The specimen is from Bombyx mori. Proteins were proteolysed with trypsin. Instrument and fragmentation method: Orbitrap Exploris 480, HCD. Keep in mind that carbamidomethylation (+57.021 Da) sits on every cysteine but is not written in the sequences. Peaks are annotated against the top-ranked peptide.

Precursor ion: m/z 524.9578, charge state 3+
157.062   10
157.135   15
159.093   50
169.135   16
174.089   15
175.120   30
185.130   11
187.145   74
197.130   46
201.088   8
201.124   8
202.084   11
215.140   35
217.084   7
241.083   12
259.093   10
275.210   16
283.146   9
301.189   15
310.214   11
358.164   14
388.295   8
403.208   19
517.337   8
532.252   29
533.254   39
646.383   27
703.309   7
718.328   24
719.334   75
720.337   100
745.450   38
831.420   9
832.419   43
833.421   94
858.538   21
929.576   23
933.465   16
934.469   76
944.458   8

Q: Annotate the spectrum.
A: 174.09 a2 | 202.08 b2 | 275.21 y2 | 388.30 y3 | 517.34 y4 | 646.38 y5 | 745.45 y6 | 858.54 y7 | 929.58 y8

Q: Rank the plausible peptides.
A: NSEEALAIVEEIKK (high)